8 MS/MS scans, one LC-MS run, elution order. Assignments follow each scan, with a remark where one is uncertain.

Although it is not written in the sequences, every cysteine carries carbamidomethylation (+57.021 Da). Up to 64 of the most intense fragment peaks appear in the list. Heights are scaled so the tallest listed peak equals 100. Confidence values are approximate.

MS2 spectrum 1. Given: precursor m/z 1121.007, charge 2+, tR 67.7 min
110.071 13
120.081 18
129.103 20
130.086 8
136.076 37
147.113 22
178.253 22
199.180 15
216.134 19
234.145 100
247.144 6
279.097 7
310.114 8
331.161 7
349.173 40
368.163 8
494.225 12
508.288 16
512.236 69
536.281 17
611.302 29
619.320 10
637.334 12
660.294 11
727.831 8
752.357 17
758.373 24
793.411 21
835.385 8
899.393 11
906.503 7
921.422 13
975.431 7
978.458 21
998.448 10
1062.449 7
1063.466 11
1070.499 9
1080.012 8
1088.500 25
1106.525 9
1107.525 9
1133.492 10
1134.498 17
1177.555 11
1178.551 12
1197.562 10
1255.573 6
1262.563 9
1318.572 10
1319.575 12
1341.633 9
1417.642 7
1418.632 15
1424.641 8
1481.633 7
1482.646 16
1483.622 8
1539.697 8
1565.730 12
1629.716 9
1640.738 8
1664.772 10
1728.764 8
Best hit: IIGDHTDM[+15.9949]YAQGYFVYDSK picked at isotope +2
Confidence: near certain
Modifications: oxidation on M8
Theoretical neutral mass: 2237.9939 Da
Ions assigned:
110.071 13 imm H
120.081 18 imm F
129.103 20 y1-H2O
130.086 8 y1-NH3
136.076 37 imm Y
147.113 22 y1
178.253 22 none
199.180 15 a2
216.134 19 y2-H2O
234.145 100 y2
247.144 6 int(FV)
279.097 7 int(YD)
310.114 8 int(GDH)
331.161 7 y3-H2O
349.173 40 y3
368.163 8 int(GYF)
494.225 12 y4-H2O
508.288 16 a5
512.236 69 y4
536.281 17 b5
611.302 29 y5
619.320 10 b6-H2O
637.334 12 b6
660.294 11 none
727.831 8 none
752.357 17 b7
758.373 24 y6
793.411 21 none
835.385 8 none
899.393 11 b8
906.503 7 none
921.422 13 none
975.431 7 none
978.458 21 y8
998.448 10 none
1062.449 7 b9
1063.466 11 y18++
1070.499 9 none
1080.012 8 none
1088.500 25 y9-H2O
1106.525 9 y9
1107.525 9 y9 13C
1133.492 10 b10
1134.498 17 b10 13C
1177.555 11 y10
1178.551 12 y10 13C
1197.562 10 b11-CH4SO
1255.573 6 none
1262.563 9 none
1318.572 10 b12
1319.575 12 b12 13C
1341.633 9 none
1417.642 7 b13-CH4SO
1418.632 15 none
1424.641 8 none
1481.633 7 b13
1482.646 16 b13 13C
1483.622 8 none
1539.697 8 none
1565.730 12 none
1629.716 9 none
1640.738 8 none
1664.772 10 none
1728.764 8 none

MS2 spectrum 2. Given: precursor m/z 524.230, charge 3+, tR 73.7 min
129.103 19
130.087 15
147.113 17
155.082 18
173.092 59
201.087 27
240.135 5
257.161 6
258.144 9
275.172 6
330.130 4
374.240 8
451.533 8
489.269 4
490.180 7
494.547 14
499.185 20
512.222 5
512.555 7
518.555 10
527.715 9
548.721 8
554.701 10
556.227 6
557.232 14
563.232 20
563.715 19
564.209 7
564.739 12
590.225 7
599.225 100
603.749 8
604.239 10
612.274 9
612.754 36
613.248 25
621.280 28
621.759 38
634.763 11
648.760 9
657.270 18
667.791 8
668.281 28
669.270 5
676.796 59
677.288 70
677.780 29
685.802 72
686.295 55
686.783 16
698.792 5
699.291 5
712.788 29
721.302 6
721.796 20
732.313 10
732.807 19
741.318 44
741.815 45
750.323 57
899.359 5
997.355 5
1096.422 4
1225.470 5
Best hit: AEEIFAGYYDVQK plus a calcium ion in place of two protons (+37.947 Da), site not determined
Confidence: very likely
Ions assigned:
129.103 19 y1-H2O
130.087 15 y1-NH3
147.113 17 y1
155.082 18 none
173.092 59 a2
201.087 27 b2
240.135 5 none
257.161 6 y2-H2O
258.144 9 y2-NH3
275.172 6 y2
330.130 4 b3
374.240 8 y3
451.533 8 none
489.269 4 none
490.180 7 none
494.547 14 none
499.185 20 none
512.222 5 none
512.555 7 none
518.555 10 parent-NH3+++
527.715 9 none
548.721 8 none
554.701 10 none
556.227 6 y9-NH3++
557.232 14 none
563.232 20 none
563.715 19 none
564.209 7 none
564.739 12 y9++
590.225 7 none
599.225 100 none
603.749 8 none
604.239 10 none
612.274 9 y10-H2O++
612.754 36 none
613.248 25 none
621.280 28 y10++
621.759 38 none
634.763 11 none
648.760 9 none
657.270 18 none
667.791 8 none
668.281 28 none
669.270 5 none
676.796 59 y11-H2O++
677.288 70 y11-NH3++
677.780 29 none
685.802 72 y11++
686.295 55 none
686.783 16 none
698.792 5 none
699.291 5 none
712.788 29 none
721.302 6 none
721.796 20 none
732.313 10 none
732.807 19 none
741.318 44 y12-H2O++
741.815 45 y12-NH3++
750.323 57 y12++
899.359 5 none
997.355 5 none
1096.422 4 none
1225.470 5 none

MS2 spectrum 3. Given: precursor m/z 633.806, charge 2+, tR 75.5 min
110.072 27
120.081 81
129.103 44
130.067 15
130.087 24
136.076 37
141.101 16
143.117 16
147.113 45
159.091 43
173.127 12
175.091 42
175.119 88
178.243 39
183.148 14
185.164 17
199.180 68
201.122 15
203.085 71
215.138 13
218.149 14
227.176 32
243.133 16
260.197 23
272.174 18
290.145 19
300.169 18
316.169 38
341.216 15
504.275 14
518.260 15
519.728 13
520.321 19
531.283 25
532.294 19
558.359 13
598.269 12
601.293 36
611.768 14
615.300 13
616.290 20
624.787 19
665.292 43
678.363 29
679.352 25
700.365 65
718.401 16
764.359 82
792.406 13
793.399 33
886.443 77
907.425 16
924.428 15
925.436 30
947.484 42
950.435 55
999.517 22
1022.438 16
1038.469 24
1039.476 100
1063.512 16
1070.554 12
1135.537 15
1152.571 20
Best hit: MALWVM[+15.9949]EVDR picked at isotope +1
Confidence: near certain
Modifications: oxidation on M6
Theoretical neutral mass: 1264.5944 Da
Ions assigned:
110.072 27 none
120.081 81 none
129.103 44 none
130.067 15 none
130.087 24 none
136.076 37 none
141.101 16 none
143.117 16 none
147.113 45 none
159.091 43 imm W
173.127 12 none
175.091 42 a2
175.119 88 y1
178.243 39 none
183.148 14 none
185.164 17 none
199.180 68 none
201.122 15 none
203.085 71 b2
215.138 13 none
218.149 14 none
227.176 32 none
243.133 16 none
260.197 23 none
272.174 18 none
290.145 19 y2
300.169 18 none
316.169 38 b3
341.216 15 none
504.275 14 none
518.260 15 y4
519.728 13 none
520.321 19 none
531.283 25 none
532.294 19 none
558.359 13 none
598.269 12 none
601.293 36 y5-CH4SO
611.768 14 none
615.300 13 none
616.290 20 none
624.787 19 parent-NH3++
665.292 43 y5
678.363 29 none
679.352 25 none
700.365 65 y6-CH4SO
718.401 16 none
764.359 82 y6
792.406 13 none
793.399 33 none
886.443 77 y7-CH4SO
907.425 16 none
924.428 15 none
925.436 30 none
947.484 42 none
950.435 55 y7
999.517 22 none
1022.438 16 none
1038.469 24 none
1039.476 100 none
1063.512 16 y8
1070.554 12 none
1135.537 15 none
1152.571 20 none

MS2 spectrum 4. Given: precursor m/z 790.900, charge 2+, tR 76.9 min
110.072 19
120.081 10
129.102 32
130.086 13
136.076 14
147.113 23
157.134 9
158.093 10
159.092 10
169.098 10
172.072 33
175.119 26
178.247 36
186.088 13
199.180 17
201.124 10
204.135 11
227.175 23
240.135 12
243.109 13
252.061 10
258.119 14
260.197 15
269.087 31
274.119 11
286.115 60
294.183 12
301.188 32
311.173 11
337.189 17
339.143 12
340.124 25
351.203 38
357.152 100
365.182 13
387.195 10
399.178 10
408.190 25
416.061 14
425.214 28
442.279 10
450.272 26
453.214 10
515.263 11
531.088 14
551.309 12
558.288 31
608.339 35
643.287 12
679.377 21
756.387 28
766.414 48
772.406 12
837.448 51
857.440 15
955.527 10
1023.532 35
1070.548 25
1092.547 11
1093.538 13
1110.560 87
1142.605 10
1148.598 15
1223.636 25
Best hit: NGNAISWASAGTVGFK picked at isotope +1
Confidence: near certain
Modifications: none
Theoretical neutral mass: 1578.7791 Da
Protein's organism: Moorella thermoacetica
Ions assigned:
110.072 19 none
120.081 10 imm F
129.102 32 y1-H2O
130.086 13 y1-NH3
136.076 14 none
147.113 23 y1
157.134 9 none
158.093 10 int(NA-CO)
159.092 10 imm W
169.098 10 none
172.072 33 b2
175.119 26 none
178.247 36 none
186.088 13 int(NA)
199.180 17 none
201.124 10 int(IS)
204.135 11 none
227.175 23 none
240.135 12 none
243.109 13 int(GNA)
252.061 10 none
258.119 14 a3
260.197 15 none
269.087 31 b3-NH3
274.119 11 int(SW)
286.115 60 b3
294.183 12 y2
301.188 32 none
311.173 11 none
337.189 17 none
339.143 12 b4-H2O
340.124 25 b4-NH3
351.203 38 y3
357.152 100 b4
365.182 13 none
387.195 10 none
399.178 10 none
408.190 25 none
416.061 14 none
425.214 28 none
442.279 10 none
450.272 26 y4
453.214 10 b5-NH3
515.263 11 none
531.088 14 none
551.309 12 none
558.288 31 none
608.339 35 y6
643.287 12 none
679.377 21 y7
756.387 28 none
766.414 48 y8
772.406 12 none
837.448 51 y9
857.440 15 none
955.527 10 none
1023.532 35 y10
1070.548 25 none
1092.547 11 y11-H2O
1093.538 13 y11-NH3
1110.560 87 y11
1142.605 10 none
1148.598 15 none
1223.636 25 y12

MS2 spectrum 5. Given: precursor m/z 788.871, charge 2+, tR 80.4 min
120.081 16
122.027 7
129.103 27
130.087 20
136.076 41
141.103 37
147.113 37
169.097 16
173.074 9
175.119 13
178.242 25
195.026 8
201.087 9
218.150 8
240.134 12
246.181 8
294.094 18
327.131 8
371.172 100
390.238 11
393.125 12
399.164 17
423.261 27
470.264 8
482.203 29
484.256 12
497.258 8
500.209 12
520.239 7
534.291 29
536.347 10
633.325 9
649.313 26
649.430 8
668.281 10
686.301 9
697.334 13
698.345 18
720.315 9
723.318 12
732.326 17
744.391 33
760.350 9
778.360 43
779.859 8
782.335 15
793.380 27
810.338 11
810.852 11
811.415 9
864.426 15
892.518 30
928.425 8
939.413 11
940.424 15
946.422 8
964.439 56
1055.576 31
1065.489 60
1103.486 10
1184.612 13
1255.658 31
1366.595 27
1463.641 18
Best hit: LPN[-17.0265]GFTWEDGSGSVK
Confidence: likely
Ions assigned:
120.081 16 imm F
122.027 7 none
129.103 27 y1-H2O
130.087 20 y1-NH3
136.076 41 none
141.103 37 none
147.113 37 y1
169.097 16 none
173.074 9 none
175.119 13 none
178.242 25 none
195.026 8 none
201.087 9 none
218.150 8 none
240.134 12 none
246.181 8 y2
294.094 18 none
327.131 8 none
371.172 100 none
390.238 11 y4
393.125 12 none
399.164 17 int(PN[-17.0265]GF)
423.261 27 none
470.264 8 none
482.203 29 none
484.256 12 none
497.258 8 none
500.209 12 none
520.239 7 none
534.291 29 y6
536.347 10 none
633.325 9 none
649.313 26 y7
649.430 8 none
668.281 10 none
686.301 9 none
697.334 13 none
698.345 18 none
720.315 9 none
723.318 12 y14-H2O++
732.326 17 y14++
744.391 33 none
760.350 9 y8-H2O
778.360 43 y8
779.859 8 parent-H2O++
782.335 15 none
793.380 27 none
810.338 11 none
810.852 11 none
811.415 9 none
864.426 15 none
892.518 30 none
928.425 8 b8
939.413 11 none
940.424 15 none
946.422 8 y9-H2O
964.439 56 y9
1055.576 31 none
1065.489 60 y10
1103.486 10 none
1184.612 13 none
1255.658 31 none
1366.595 27 y13
1463.641 18 y14

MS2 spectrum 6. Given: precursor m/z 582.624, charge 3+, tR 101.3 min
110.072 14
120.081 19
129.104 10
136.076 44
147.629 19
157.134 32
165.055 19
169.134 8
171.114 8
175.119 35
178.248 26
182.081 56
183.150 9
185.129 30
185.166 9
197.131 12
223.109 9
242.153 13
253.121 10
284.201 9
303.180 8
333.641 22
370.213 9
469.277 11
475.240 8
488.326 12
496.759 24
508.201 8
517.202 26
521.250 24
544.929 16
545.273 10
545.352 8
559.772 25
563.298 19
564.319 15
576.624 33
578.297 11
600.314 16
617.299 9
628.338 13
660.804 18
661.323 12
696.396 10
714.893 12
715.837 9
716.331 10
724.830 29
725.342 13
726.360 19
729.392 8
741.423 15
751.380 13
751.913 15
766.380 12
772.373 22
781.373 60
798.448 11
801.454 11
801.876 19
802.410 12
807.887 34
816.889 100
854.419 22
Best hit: unassigned

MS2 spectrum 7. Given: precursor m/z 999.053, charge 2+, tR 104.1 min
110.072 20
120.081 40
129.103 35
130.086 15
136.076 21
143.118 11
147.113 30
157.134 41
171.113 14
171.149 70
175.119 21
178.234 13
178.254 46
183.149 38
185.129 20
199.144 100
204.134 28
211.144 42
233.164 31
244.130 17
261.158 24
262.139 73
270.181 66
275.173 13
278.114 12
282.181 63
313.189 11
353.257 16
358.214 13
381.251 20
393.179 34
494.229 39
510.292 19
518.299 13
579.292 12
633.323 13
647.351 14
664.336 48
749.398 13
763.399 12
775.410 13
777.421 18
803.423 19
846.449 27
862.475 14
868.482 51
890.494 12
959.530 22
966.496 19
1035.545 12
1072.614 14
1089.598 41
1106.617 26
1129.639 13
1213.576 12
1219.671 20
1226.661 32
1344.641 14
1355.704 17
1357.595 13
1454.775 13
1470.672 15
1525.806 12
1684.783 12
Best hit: no confident match

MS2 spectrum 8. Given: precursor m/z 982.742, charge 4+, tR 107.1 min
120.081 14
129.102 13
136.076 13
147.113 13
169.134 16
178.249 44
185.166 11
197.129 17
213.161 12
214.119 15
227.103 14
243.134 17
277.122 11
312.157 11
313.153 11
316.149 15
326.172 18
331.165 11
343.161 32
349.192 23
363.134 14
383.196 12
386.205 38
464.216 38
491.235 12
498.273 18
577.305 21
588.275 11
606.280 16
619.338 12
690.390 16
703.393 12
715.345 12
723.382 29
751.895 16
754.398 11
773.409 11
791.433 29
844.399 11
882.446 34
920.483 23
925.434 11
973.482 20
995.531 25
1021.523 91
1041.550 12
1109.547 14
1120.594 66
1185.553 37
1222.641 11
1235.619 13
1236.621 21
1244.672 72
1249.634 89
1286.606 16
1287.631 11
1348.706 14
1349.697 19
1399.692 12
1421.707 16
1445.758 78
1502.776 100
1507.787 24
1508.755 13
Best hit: IGHFVEAQILEALGVDYIDESEVLTPADEDFHINK picked at isotope +1
Confidence: very likely
Modifications: none
Theoretical neutral mass: 3925.9262 Da
Ions assigned:
120.081 14 imm F
129.102 13 y1-H2O
136.076 13 imm Y
147.113 13 y1
169.134 16 none
178.249 44 none
185.166 11 none
197.129 17 none
213.161 12 none
214.119 15 none
227.103 14 none
243.134 17 none
277.122 11 none
312.157 11 none
313.153 11 none
316.149 15 none
326.172 18 none
331.165 11 none
343.161 32 none
349.192 23 none
363.134 14 none
383.196 12 none
386.205 38 none
464.216 38 none
491.235 12 none
498.273 18 b9++
577.305 21 none
588.275 11 none
606.280 16 none
619.338 12 b11++
690.390 16 none
703.393 12 none
715.345 12 none
723.382 29 none
751.895 16 none
754.398 11 b7
773.409 11 y6
791.433 29 none
844.399 11 none
882.446 34 b8
920.483 23 none
925.434 11 none
973.482 20 none
995.531 25 b9
1021.523 91 none
1041.550 12 none
1109.547 14 none
1120.594 66 none
1185.553 37 y10
1222.641 11 none
1235.619 13 none
1236.621 21 none
1244.672 72 none
1249.634 89 none
1286.606 16 y11
1287.631 11 none
1348.706 14 none
1349.697 19 none
1399.692 12 y12
1421.707 16 none
1445.758 78 none
1502.776 100 none
1507.787 24 none
1508.755 13 none

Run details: Sample species: Moorella thermoacetica ATCC 39073. Sample details: strain: ATCC 39073. Enzyme used for proteolysis: trypsin. Which instrument and fragmentation? Orbitrap Fusion Lumos and HCD.